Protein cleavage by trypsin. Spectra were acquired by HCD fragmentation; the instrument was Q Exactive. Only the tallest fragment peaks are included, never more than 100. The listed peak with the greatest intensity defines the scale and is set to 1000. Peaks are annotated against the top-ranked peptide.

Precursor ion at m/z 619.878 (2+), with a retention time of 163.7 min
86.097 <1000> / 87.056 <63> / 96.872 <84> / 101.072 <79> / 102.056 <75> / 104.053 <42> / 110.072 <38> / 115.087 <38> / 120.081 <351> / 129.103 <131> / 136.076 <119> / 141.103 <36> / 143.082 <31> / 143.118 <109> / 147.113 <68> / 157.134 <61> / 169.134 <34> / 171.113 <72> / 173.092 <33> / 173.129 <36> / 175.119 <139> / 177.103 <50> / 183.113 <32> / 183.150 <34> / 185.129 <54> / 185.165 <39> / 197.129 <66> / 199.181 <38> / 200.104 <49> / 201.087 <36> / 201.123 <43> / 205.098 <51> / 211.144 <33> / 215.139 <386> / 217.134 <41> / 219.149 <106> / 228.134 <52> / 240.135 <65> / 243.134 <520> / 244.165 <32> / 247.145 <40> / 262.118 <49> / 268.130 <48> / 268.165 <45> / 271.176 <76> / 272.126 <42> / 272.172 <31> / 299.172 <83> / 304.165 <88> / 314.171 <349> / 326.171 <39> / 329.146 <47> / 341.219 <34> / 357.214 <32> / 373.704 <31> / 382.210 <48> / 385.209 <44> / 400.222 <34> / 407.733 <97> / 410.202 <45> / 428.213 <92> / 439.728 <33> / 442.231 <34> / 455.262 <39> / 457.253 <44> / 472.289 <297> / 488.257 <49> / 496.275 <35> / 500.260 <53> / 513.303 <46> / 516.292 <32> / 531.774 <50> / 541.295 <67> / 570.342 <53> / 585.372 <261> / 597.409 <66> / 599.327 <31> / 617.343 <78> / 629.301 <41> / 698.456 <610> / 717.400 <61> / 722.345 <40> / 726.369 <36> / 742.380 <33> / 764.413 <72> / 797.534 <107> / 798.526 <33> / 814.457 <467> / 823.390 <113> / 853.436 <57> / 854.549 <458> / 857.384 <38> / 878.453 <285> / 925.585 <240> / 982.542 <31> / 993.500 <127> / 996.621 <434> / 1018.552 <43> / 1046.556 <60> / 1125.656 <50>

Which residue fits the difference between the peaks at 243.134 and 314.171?
With a residue mass of 71.037, alanine (A) matches the gap of 71.037.

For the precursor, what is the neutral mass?
1237.741 Da [(m/z − 1.00728) × 2].

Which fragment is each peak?
175.119  y1 +R
472.289  y4 +PLS
585.372  y5 +L
698.456  y6 +I
854.549  y8 +GV
925.585  y9 +A
996.621  y10 +A
1125.656  y11 +E
243.134  b2 +IE
314.171  b3 +A
385.209  b4 +A
442.231  b5 +G
541.295  b6 +V
455.262  y4-NH3
341.219  y6-NH3^2+
215.139  a2
357.214  a4
513.303  a6
115.087  internal-AA-CO
143.082  internal-AA
173.092  internal-EA-CO
173.129  internal-LS-CO
183.113  internal-LS-H2O
183.150  internal-LP-CO
200.104  internal-AAG
201.087  internal-EA
201.123  internal-LS
211.144  internal-LP
228.134  internal-AGV
272.126  internal-EAA
299.172  internal-AAGV
329.146  internal-EAAG
86.097  Imm-L/I
102.056  Imm-E

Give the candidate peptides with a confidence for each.
IEAAGVILPLSR (prob. 0.99)